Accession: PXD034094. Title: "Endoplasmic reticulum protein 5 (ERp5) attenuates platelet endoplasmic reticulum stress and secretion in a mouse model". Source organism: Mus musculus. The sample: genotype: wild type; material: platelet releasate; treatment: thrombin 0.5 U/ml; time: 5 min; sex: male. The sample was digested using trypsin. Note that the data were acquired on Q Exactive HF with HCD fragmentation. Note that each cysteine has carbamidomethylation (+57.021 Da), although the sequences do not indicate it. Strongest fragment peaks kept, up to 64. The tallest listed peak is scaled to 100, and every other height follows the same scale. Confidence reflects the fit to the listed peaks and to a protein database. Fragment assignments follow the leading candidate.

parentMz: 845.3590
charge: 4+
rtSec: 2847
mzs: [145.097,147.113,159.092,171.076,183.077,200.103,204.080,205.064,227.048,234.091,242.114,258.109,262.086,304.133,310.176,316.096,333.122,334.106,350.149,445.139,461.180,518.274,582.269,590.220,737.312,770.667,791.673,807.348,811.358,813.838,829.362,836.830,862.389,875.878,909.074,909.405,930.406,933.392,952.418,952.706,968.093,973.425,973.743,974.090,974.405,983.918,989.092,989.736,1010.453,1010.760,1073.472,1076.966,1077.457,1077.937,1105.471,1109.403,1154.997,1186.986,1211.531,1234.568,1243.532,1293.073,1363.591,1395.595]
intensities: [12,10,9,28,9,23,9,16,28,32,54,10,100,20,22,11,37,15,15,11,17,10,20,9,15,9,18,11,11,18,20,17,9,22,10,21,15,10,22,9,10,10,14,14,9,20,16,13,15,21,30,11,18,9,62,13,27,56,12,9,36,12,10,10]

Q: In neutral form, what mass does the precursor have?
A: Subtract 1.00728 from the m/z and multiply the result by 4: 3377.407 Da.

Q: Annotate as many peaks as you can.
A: 147.113 is y1, 159.092 is imm. W, 200.103 is int(AQ), 205.064 is int(GM(ox)), 234.091 is a2, 258.109 is int(QE), 262.086 is b2, 304.133 is int(GM(ox)V), 310.176 is y2, 316.096 is int(EGM(ox)-H2O), 333.122 is b3, 334.106 is int(EGM(ox)), 461.180 is b4, 590.220 is b5, 737.312 is y19³⁺, 791.673 is y20³⁺, 807.348 is y14²⁺, 811.358 is y7, 829.362 is y21³⁺, 862.389 is y22³⁺, 875.878 is y15²⁺, 930.406 is y24³⁺, 933.392 is y16²⁺, 973.425 is y25³⁺, 983.918 is y17²⁺, 1073.472 is y19-CH4SO²⁺, 1076.966 is y18²⁺, 1105.471 is y19²⁺, 1154.997 is y20-CH4SO²⁺, 1186.986 is y20²⁺, 1243.532 is y21²⁺, 1293.073 is y22²⁺, 1395.595 is b12-NH3

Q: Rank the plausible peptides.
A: TCAQEGM(ox)VLYGWTDHSACRPACPAGM(ox)EYK - 99%